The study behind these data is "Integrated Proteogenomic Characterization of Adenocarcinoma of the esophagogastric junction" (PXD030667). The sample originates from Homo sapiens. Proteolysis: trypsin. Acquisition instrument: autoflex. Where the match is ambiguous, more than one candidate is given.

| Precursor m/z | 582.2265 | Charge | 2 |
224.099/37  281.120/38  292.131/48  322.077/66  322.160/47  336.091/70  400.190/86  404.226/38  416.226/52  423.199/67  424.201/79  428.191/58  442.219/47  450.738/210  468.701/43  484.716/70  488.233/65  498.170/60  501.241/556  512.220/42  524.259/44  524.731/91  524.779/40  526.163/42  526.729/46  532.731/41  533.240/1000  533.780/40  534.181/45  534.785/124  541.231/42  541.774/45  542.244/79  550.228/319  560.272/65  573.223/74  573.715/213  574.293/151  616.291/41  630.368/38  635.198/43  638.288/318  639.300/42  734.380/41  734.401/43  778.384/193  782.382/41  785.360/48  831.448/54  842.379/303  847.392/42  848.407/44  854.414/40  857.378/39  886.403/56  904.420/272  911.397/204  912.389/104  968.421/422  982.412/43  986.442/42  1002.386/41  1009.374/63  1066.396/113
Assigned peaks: y3 +TM[Oxidation]R = 423.199, y5 +TN = 638.288, y6 +F = 785.360, y7 +G = 842.379, y8 +S[Phospho] = 1009.374, y9 +G = 1066.396, b3 +PGS[Phospho] = 322.077, b5 +GF = 526.163, y5-CH4SO = 574.293, y7-CH4SO = 778.384, y8-H3PO4 = 911.397, y9-H3PO4 = 968.421, y9-H3PO4++ = 484.716, b3-H3PO4 = 224.099, b4-H3PO4 = 281.120, b5-H3PO4 = 428.191, a5 = 498.170, prec-H3PO4++ = 533.240, prec-CH4SO++ = 550.228, prec-H2O++ = 573.223, prec-NH3++ = 573.715
Rank 1: PGS[Phospho]GFTNTM[Oxidation]R (prob. 0.99)
Modified residues: phosphorylation on S3 and oxidation on M9 | Formula: C44H71N14O19PS | Precursor error: -8.1 ppm | Share of listed intensity explained: 55% | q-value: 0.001 | Organism: Homo sapiens | Observed mass: 1162.438 Da